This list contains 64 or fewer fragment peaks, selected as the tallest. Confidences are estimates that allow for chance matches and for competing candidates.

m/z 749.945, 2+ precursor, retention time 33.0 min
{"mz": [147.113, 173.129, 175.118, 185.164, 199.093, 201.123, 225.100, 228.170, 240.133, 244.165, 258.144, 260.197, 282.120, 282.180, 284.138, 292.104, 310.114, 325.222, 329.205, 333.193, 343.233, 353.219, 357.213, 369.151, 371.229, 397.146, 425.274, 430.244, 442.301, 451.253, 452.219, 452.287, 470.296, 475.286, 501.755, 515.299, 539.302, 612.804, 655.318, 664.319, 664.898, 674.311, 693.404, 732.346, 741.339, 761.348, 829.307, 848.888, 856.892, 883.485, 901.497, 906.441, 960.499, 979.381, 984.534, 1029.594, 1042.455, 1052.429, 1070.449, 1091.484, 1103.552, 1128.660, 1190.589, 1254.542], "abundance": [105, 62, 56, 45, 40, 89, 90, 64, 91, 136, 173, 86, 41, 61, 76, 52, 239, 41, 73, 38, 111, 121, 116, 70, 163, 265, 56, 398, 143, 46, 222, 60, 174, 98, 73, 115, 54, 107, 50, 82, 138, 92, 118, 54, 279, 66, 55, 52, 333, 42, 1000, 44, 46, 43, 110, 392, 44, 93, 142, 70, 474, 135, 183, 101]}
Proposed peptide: LGSLVKPETVSQLK - almost certain
Explained intensity: 42%
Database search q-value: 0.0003
Fragment ions: y1 (147.113), b3-H2O (240.133), b3 (258.144), y2 (260.197), int. VKP (325.222), a4 (343.233), b4-H2O (353.219), int. GSLV (357.213), b4 (371.229), a5 (442.301), y8^2 (451.253), b5-H2O (452.287), b5 (470.296), y4 (475.286), y9^2 (515.299), y12^2 (664.898), y13^2 (693.404), y8-H2O (883.485), y8 (901.497), y9 (1029.594), y10 (1128.660)

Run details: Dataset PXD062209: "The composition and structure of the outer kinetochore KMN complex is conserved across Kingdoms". Species sampled: Arabidopsis thaliana. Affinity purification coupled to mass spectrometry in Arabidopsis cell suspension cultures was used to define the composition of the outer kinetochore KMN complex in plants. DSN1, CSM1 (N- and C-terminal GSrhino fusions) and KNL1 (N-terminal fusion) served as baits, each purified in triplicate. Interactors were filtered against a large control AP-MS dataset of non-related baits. Conditions of this sample: material: cell suspension culture; extract: GSrhino affinity purification, on-bead digest. The proteins underwent trypsin digestion. Recorded on Q Exactive.